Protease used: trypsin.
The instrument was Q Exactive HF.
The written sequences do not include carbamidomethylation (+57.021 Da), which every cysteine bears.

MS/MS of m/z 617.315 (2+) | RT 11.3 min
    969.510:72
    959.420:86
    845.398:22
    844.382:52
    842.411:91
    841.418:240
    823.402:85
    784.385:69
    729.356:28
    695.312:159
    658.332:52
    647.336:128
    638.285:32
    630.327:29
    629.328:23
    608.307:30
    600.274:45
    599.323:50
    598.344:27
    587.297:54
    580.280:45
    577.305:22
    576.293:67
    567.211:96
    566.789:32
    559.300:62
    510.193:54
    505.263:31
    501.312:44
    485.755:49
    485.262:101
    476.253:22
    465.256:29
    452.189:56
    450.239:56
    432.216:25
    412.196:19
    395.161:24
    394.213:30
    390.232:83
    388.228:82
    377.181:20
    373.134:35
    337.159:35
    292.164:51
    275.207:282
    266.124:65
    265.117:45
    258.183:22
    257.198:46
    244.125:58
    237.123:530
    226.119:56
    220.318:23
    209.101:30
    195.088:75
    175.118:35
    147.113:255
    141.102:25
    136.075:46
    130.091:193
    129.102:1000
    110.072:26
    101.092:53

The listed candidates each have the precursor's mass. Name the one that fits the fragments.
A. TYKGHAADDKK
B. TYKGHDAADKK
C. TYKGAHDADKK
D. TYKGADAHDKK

TYKGHAADDKK, option A. Tally of matched b and y ions: 18 for A, 14 for B, 14 for C and 12 for D.

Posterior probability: 99%
Fragment ions: 110.072 = immonium H, 129.102 = y1-H2O, 136.075 = immonium Y, 147.113 = y1, 195.088 = internal-GH, 209.101 = internal-HA, 237.123 = a2, 257.198 = y2-H2O, 258.183 = y2-NH3, 265.117 = b2, 266.124 = internal-GHA, 275.207 = y2, 292.164 = internal-YK, 337.159 = internal-GHAA, 373.134 = internal-AADD, 390.232 = y3, 432.216 = b4-H2O, 450.239 = b4, 476.253 = y9-H2O(2+), 485.262 = y9(2+), 505.263 = y4, 559.300 = a5, 566.789 = y10(2+), 576.293 = y5, 587.297 = b5, 608.307 = precursor-H2O(2+), 629.328 = y6-H2O, 647.336 = y6, 658.332 = b6, 729.356 = b7, 784.385 = y7, 823.402 = y8-H2O, 841.418 = y8, 844.382 = b8, 959.420 = b9, 969.510 = y9